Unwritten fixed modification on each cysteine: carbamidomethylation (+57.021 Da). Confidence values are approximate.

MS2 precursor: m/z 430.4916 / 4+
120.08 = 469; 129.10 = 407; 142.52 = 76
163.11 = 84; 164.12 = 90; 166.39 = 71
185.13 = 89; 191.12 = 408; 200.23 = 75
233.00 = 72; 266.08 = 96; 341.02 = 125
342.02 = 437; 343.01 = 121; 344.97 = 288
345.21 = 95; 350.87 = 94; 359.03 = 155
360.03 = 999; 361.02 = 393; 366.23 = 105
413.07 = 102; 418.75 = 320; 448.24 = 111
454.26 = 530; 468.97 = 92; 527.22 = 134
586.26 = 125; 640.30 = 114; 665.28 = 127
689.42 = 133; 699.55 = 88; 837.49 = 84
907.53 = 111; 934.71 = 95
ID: NERADLIAFLKEATK (prob. 90%)
Theoretical neutral mass: 1717.9363 Da
Error: +0.6 ppm
Share of listed intensity explained: 33%
Bond coverage: 5 of 14
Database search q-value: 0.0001
Peak labels: 454.26 [y8^2] | 120.08 [Imm-F] | 129.10 [y1-H2O] | 418.75 [y7^2] | 689.42 [y6] | 586.26 [b5] | 907.53 [y8] | 448.24 [y4] | 345.21 [y6^2]

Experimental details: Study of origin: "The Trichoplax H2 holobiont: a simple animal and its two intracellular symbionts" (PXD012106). Sample source (organism): Trichoplax sp. H2. Sample conditions: material: whole animals. Proteins were digested with trypsin. Fragmentation was carried out by HCD, with Q Exactive as the instrument.